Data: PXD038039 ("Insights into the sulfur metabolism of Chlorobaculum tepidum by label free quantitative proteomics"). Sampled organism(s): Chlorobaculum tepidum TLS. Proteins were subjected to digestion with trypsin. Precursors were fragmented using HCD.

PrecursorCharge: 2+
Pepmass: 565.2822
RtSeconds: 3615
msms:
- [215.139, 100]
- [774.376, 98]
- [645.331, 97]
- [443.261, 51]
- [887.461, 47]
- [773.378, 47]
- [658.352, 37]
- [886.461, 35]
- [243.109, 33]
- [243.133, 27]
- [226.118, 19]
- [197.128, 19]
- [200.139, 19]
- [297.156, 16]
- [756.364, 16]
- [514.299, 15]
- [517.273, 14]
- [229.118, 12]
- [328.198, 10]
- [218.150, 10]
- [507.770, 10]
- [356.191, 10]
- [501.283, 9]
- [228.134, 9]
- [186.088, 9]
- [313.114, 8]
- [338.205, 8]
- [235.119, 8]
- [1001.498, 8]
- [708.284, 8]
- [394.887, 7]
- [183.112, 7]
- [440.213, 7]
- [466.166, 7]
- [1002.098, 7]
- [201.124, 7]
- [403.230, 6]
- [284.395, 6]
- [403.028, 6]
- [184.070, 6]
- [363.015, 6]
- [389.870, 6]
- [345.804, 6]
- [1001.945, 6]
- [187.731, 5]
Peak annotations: 774.376 [y_7]; 645.331 [y_6]; 887.461 [y_8]; 243.109 [b_3]; 756.364 [y_7-18]; 517.273 [y_4]; 328.198 [a_4]; 356.191 [b_4]; 1001.498 [y_9]; 403.230 [y_3]
Call: GANLEGANLDR
Estimated confidence: near certain, 99%
Other contenders: n/a
PTMs: none
Formula: C45H76N16O18
Mass error: -2.2 ppm
Matched intensity: 37%
From protein: Pentapeptide repeat family protein (CT2067, Q8KAT8)
Protein positions: 334-344
Precursor neutral mass: 1128.550 Da
Further peaks fit a co-eluting peptide: EILDGSAPQAK/2 at m/z 564.80, with 218.150 [y_2]; 243.133 [b_2]; 443.261 [y_4]; 514.299 [y_5]; 658.352 [y_7]; 773.378 [y_8]; 886.461 [y_9]